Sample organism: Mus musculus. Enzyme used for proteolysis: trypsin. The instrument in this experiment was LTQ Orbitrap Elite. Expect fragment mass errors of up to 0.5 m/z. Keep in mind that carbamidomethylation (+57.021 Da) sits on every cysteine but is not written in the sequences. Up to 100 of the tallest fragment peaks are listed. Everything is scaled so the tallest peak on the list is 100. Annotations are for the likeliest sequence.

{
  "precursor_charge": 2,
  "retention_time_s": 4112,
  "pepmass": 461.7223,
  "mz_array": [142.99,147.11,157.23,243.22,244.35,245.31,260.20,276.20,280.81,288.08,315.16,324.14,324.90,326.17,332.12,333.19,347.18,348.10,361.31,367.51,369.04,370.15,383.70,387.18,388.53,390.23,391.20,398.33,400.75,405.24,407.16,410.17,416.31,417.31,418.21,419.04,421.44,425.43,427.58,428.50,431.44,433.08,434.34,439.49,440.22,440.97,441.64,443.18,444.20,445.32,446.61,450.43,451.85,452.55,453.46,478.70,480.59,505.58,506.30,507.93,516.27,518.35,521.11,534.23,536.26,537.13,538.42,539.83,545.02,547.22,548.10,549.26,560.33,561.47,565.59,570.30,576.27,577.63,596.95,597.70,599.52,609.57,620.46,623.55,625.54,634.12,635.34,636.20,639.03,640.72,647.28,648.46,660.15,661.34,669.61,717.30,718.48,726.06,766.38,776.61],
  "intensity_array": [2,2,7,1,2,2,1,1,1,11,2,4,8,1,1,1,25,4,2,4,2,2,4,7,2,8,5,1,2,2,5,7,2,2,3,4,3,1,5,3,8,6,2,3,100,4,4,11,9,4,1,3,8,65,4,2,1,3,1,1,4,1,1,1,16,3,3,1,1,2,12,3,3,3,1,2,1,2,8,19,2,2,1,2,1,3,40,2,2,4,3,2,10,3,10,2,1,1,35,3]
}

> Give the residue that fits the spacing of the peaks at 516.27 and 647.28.
Difference 131.01, in line with methionine (M) (residue mass 131.04).

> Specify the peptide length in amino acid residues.
Residue count: 7.

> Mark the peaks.
452.55 prec-H2O²⁺; 635.34 y5; 766.38 y6; 536.26 y4; 288.08 b2; 390.23 y3-NH3; 157.23 b1; 387.18 b3; 407.16 y3; 516.27 b4; 647.28 b5; 537.13 y4 iso1; 147.11 y1; 636.20 y5 iso1

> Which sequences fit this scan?
1. [+43.0058]-LMVEMEK [strong]